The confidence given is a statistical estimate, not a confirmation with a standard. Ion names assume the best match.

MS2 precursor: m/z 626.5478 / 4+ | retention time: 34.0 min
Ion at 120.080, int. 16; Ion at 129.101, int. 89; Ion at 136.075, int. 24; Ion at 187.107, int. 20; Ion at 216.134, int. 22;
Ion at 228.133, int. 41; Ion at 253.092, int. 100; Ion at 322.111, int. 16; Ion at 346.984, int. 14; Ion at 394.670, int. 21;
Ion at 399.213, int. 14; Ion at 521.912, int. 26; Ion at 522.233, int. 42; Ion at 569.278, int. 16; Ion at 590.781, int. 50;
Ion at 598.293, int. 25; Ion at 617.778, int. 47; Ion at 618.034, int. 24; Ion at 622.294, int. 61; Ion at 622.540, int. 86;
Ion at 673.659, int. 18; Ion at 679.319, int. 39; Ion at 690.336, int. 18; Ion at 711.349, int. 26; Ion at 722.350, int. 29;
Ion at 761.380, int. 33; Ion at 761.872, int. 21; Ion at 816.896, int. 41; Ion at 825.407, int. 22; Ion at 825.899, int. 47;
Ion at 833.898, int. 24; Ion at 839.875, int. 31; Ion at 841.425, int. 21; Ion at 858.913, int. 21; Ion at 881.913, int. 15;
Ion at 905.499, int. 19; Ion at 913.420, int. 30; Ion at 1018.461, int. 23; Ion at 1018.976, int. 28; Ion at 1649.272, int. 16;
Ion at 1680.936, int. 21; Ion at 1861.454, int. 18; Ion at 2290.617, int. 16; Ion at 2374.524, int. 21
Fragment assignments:
mz,ion
120.080,imm(F)
129.101,y_1-H2O
136.075,imm(Y)
253.092,b_2
322.111,b_3-H2O
394.670,y_6^2
521.912,y_12^3
522.233,y_4
622.294,p-NH3^4
622.540,p-NH3^4+i
679.319,y_16^3
839.875,y_13^2
Interpretation: DHSKPLFDVIRYEDHESC[+57.0215]QK
ID confidence: 90%
Formula: C108H163N31O36S; Calculated mass: 2502.1598 Da; Precursor error: +0.9 ppm; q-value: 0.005; Source protein: Eukaryotic translation initiation factor 4E-1 (ife-1, O45551); Taxon: Caenorhabditis elegans; Neutral mass: 2502.162 Da; Order not shown by the fragments: D1-H2, S3-K4, P5-F7, V9-D14, H15-E16, S17-K20

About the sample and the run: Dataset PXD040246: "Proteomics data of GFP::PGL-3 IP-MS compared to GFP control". The sample was taken from Caenorhabditis elegans. The proteins were cleaved with trypsin. Instrument = Orbitrap Exploris 480; fragmentation = HCD.